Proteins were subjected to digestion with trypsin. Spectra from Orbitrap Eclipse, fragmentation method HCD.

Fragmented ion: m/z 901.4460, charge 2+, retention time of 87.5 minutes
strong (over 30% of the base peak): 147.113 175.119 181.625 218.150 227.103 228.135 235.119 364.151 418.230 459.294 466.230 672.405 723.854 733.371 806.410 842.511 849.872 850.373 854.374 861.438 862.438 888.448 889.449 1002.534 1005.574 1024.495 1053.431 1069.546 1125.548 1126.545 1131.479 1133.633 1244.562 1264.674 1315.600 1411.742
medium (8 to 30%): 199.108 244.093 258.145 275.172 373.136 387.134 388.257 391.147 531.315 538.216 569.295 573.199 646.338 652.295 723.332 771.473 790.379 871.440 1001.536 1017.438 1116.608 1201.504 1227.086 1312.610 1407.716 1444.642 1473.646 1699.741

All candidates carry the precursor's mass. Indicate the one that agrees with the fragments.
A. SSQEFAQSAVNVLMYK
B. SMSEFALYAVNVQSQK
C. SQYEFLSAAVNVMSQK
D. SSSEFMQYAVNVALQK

SSSEFMQYAVNVALQK (D). b and y ions with a match: 1 for A, 3 for B, 2 for C and 13 for D.

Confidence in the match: secure
Peak annotations: y1 (147.113); y2 (275.172); y3 (388.257); y4 (459.294); y6 (672.405); y7 (771.473); y8 (842.511); y9 (1005.574); y10 (1133.633); y11 (1264.674); y12 (1411.742); b4 (391.147); b5 (538.216); y2-NH3 (258.145); y10-NH3 (1116.608); b3-H2O (244.093); b4-H2O (373.136); SEF internal (364.151)
Looks chimeric with: SPDVGLYGVIPEC[+57.0215]GETYQSDLAEAK (3+, m/z 900.09): y2 (218.150); y4 (418.230); y5 (531.315); b6 (569.295); y6 (646.338); y7 (733.371); y8 (861.438); b9 (888.448); b10 (1001.536); y9 (1024.495); y10 (1125.548)